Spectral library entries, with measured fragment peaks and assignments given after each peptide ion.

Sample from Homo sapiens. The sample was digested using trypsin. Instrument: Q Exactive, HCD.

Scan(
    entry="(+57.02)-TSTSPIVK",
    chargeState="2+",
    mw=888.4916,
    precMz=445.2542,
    mz=np.array([200.103, 201.087, 202.081, 211.144, 218.113, 225.042, 228.098, 228.170, 246.108, 246.181, 268.129, 286.139, 298.176, 310.212, 341.018, 342.997, 348.208, 354.208, 359.028, 371.228, 376.221, 382.717, 391.723, 397.245, 399.222, 404.730, 416.177, 456.317, 486.258, 498.295, 525.338, 543.350, 626.390, 644.397, 678.383, 695.408, 713.417, 731.428, 741.414, 743.427]),
    intensity=np.array([12, 21, 4, 18, 17, 6, 9, 5, 12, 31, 8, 4, 10, 15, 7, 6, 4, 10, 100, 6, 9, 5, 16, 5, 12, 5, 7, 60, 6, 6, 4, 35, 4, 76, 8, 8, 6, 61, 5, 7]),
    label=["", "", "", "internal-PI", "a2", "", "b2-H2O", "y2-H2O", "b2", "y2", "internal-TSP-H2O", "internal-TSP", "internal-SPI", "internal-PIV", "", "", "", "", "", "", "", "", "", "internal-SPIV", "internal-TSPI", "", "b4-H2O", "y4", "", "", "y5-H2O", "y5", "y6-H2O", "y6", "", "", "y7-H2O", "y7", "", ""]
)
Probability: 85%